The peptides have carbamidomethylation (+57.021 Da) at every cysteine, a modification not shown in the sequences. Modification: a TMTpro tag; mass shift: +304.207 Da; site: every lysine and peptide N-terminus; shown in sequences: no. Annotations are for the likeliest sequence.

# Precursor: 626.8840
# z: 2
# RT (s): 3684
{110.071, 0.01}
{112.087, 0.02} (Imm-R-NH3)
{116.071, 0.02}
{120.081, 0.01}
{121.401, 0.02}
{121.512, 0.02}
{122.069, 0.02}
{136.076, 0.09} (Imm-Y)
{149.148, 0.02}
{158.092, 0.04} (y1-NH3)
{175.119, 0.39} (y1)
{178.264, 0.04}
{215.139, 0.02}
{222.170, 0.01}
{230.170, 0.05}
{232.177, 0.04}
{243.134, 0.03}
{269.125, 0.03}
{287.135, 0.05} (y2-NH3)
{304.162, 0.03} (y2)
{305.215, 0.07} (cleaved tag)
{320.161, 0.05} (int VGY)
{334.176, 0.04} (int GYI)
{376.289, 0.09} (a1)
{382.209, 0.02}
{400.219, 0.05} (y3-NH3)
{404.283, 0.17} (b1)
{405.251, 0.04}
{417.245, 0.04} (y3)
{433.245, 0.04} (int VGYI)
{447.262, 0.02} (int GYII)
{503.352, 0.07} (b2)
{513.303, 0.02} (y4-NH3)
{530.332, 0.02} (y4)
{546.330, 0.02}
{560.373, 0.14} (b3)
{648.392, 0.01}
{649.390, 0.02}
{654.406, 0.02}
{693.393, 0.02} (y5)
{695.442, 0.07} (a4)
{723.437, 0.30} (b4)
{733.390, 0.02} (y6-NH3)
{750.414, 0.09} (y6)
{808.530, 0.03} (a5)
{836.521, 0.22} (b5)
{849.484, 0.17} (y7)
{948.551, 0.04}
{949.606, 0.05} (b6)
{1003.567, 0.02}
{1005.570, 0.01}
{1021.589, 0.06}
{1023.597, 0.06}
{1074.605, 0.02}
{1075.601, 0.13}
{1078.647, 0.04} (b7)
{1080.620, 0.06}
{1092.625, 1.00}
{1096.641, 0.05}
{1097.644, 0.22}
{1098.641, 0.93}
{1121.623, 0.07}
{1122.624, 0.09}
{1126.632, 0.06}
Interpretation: VVGYIIER
Probability correct: 0.99
Modified residues: only the fixed ones
Formula: C52[13C]7H98N12[15N]2O15
Calculated mass: 1251.7512 Da
Error: +1.8 ppm
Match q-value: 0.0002
Protein's organism: Mus musculus
Stretches of unproven order: none

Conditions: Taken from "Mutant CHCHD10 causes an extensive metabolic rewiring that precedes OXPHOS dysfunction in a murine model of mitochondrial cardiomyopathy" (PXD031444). The specimen is from Mus musculus. The digest was prepared with trypsin. MS instrument: Orbitrap Fusion Lumos | fragmentation: HCD.